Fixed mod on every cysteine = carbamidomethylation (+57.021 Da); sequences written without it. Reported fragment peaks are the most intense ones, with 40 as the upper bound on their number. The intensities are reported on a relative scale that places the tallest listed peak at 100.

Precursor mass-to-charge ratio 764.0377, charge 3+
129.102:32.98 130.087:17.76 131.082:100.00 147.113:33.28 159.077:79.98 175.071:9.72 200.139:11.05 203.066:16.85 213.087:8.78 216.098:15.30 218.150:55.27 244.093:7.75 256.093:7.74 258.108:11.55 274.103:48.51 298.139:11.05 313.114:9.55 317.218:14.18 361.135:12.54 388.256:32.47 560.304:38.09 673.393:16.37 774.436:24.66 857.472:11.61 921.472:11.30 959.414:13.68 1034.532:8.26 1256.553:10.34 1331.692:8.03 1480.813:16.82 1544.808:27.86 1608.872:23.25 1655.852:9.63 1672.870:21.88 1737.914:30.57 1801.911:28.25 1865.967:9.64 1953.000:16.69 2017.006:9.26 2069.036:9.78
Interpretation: SADSQEQGRPAEIM[Oxidation]TIGDAVAK
How sure: confident, 99%
Molecular formula: C93H156N28O37S
Calculated monoisotopic mass: 2289.0907 Da
Intensity explained: 96%
Bonds covered: 16 of 21
Protein's organism: Spodoptera frugiperda
Specificity: one end was not made by the enzyme
Order not shown by the fragments: S1-A2, G8-R9, P10-E12, G17-D18
Fragment assignments: 129.102 (y1-H2O), 130.087 (y1-NH3), 131.082 (a2), 147.113 (y1), 159.077 (b2), 175.071 (internal DS-CO), 200.139 (y2-H2O), 203.066 (internal DS), 216.098 (internal SQ), 218.150 (y2), 244.093 (internal GDA), 256.093 (b3-H2O), 258.108 (internal QE), 274.103 (b3), 298.139 (internal PAE), 317.218 (y3), 361.135 (b4), 388.256 (y4), 560.304 (y6), 673.393 (y7), 774.436 (y8), 857.472 (y9-CH4SO), 921.472 (y9), 959.414 (b9), 1256.553 (b12), 1331.692 (y13), 1480.813 (y15-CH4SO), 1544.808 (y15), 1608.872 (y16-CH4SO), 1655.852 (y16-NH3), 1672.870 (y16), 1737.914 (y17-CH4SO), 1801.911 (y17), 1865.967 (y18-CH4SO), 1953.000 (y19-CH4SO), 2017.006 (y19)

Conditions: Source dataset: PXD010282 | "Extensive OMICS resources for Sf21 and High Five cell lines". The study's record names Spodoptera frugiperda and Trichoplusia ni. Sample conditions: strain: Sf21; material: cells; extract: tryptic peptides, high pH reversed-phase prefractionated; method: MaxQuant Andromeda peak list, HCD FTMS. Digestion was done with trypsin. Multiply charged fragments may be listed at their singly charged m/z, since the data were charge-deconvoluted.